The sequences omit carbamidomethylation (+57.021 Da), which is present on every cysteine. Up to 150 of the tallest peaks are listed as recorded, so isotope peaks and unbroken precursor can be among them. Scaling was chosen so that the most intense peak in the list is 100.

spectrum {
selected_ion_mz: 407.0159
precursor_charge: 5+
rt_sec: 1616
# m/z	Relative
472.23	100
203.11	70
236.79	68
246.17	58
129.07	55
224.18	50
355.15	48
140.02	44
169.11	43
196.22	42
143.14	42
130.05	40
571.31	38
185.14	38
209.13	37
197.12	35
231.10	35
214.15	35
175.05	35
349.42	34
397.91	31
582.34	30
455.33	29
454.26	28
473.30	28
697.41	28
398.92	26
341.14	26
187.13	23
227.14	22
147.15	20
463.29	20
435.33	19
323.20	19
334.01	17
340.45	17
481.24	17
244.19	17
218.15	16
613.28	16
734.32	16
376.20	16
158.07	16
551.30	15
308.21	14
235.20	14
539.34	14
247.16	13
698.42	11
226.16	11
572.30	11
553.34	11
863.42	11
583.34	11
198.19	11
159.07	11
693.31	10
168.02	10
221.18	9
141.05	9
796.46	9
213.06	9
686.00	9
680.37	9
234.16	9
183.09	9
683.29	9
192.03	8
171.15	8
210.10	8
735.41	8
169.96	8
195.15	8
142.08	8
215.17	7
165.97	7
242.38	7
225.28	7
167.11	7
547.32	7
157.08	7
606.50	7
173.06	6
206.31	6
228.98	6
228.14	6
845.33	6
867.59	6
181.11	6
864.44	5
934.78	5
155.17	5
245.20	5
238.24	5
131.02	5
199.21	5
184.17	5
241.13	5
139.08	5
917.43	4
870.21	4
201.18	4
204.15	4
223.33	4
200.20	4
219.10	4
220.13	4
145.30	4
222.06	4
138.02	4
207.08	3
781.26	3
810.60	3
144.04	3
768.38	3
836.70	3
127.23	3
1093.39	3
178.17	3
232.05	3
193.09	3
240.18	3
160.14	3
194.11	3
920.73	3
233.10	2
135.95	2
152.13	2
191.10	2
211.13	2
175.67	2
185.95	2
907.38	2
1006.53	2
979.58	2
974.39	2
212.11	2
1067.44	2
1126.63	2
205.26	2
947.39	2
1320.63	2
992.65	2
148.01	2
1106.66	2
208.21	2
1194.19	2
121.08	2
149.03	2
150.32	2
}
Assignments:
| m/z | ion |
|---|---|
| 203.11 | a2 |
| 129.07 | y1-H2O |
| 355.15 | y3 |
| 231.10 | b2 |
| 349.42 | y6 2+ |
| 582.34 | y5 |
| 454.26 | y4 |
| 697.41 | y6 |
| 147.15 | y1 |
| 218.15 | y2 |
| 698.42 | y6 13C |
| 583.34 | y5 13C |
| 693.31 | b6-H2O |
| 796.46 | y7 |
| 213.06 | b2-H2O |
| 680.37 | y6-NH3 |
| 683.29 | a6 |
| 547.32 | b10 2+ |
| 867.59 | y8 |
| 1093.39 | b10 |
| 1320.63 | y13 |
Best match: TEETLHPVGEAAVDKVHAK 0.99
Modifications: none
Elemental formula: C88H143N25O30
Calculated monoisotopic mass: 2030.0433 Da
Precursor error: -0.1 ppm
Matched intensity: 22%
Cleavages seen: 11 of 18
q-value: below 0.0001
From protein: Propionyl-CoA carboxylase beta chain (MSMEG_1813, A0QTE7)
Organism: Mycolicibacterium smegmatis
Precursor neutral mass: 2030.043 Da
Residues the ladder does not order: T1-E2, E3-H6, P7-E10

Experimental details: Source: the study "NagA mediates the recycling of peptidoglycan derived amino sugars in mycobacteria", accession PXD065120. The origin of the sample is Mycolicibacterium smegmatis. Experimental condition: material: whole cells; medium: Middlebrook 7H9; time: mid-exponential phase (OD600 0.8); genotype: nagA deletion mutant. Digest: trypsin. Spectrometer: Orbitrap Fusion. Low-resolution MS/MS; allow 0.5 m/z on fragment masses.